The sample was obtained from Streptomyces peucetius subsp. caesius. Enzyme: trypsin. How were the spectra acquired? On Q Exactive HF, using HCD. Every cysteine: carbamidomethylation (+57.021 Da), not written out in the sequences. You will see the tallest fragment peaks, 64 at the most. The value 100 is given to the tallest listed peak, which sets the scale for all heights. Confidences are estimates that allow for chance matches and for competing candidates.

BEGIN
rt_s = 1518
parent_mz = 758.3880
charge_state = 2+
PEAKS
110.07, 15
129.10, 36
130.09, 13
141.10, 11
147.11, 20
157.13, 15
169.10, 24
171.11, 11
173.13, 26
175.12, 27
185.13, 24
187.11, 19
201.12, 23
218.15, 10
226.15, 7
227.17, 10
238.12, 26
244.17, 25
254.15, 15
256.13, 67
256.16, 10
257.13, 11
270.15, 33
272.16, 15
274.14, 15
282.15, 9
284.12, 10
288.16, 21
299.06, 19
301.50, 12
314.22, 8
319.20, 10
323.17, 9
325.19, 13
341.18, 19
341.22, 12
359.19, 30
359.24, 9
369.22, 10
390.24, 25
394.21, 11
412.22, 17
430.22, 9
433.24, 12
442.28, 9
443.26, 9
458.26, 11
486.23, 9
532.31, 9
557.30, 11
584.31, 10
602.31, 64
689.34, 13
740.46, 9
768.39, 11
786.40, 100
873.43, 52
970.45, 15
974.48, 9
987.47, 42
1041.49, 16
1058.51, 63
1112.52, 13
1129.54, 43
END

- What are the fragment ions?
  y1-18 129.10, y1-17 130.09, y1 147.11, int LA-28 157.13, b2-18 169.10, int LA 185.13, b2 187.11, y2-17 201.12, y2 218.15, int SLA-18 254.15, b3-18 256.13, int AAN 257.13, int SSL-18 270.15, int SLA 272.16, b3 274.14, int PSP 282.15, int PDA 284.12, int SSL 288.16, y3 319.20, int SSLA 359.19, b4-18 369.22, y4 390.24, b5 458.26, y6-18 584.31, y6 602.31, y7 689.34, y8-18 768.39, y8 786.40, y9 873.43, y10-17 970.45, y10 987.47, y11-17 1041.49, y11 1058.51, y12-17 1112.52, y12 1129.54

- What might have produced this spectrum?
  VSSLAANSPSPDATAK
Conf.: 99%

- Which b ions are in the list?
  b2, b3 and b5.

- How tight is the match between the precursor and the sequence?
  The theoretical m/z is 758.3861, which gives an error of +2.5 ppm.